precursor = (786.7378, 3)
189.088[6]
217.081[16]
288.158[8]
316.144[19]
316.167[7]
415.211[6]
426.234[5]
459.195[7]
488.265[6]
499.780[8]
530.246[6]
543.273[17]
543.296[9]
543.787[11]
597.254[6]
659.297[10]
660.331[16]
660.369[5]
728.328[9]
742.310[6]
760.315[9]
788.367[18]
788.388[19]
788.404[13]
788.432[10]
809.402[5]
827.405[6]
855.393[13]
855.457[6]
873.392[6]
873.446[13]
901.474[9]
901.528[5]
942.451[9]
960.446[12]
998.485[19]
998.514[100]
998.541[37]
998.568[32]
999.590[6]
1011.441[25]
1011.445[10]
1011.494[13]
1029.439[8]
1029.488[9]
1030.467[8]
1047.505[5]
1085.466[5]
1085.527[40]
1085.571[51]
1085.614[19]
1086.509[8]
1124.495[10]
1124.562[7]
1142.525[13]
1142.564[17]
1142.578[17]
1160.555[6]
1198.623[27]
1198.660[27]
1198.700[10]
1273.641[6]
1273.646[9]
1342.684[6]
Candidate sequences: {"TDVVDETISSILSPIQDEQLR": "99%"}
Molecular formula: C100H168N26O39
Monoisotopic mass: 2357.1962 Da
Error: -2.0 ppm
Share of listed intensity explained: 42%
Backbone bonds with an ion: 11 of 20
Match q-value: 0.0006
Observed mass: 2357.192 Da
Order not shown by the fragments: T1-D2, T7-S9, S10-I11, D17-R21
Peak identities: 189.088 a2 | 217.081 b2 | 288.158 a3 | 415.211 b4 | 426.234 internal-SPIQ | 530.246 b5 | 543.273 y9++ | 659.297 b6 | 660.331 y5 | 788.388 y6 | 855.393 b8-H2O | 901.474 y7 | 942.451 b9-H2O | 960.446 b9 | 998.514 y8 | 1029.488 b10-H2O | 1085.571 y9 | 1142.564 b11-H2O | 1160.555 b11 | 1198.660 y10 | 1273.646 b12 | 1342.684 b13-H2O

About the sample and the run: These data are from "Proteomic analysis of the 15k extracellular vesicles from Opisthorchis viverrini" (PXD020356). Sample: Opisthorchis viverrini. The study characterises the proteome of the larger extracellular vesicles (microvesicles pelleting at 15,000 g) released by the liver fluke Opisthorchis viverrini. Vesicles were split into surface-exposed peptides, luminal cargo and membrane-associated proteins, and each fraction was analysed by LC-MS/MS. Experimental condition: material: extracellular vesicles pelleting at 15,000 g (microvesicles); extract: EV cargo (luminal) proteins. The protease here was trypsin. Measurements were performed with TripleTOF 6600 as the instrument.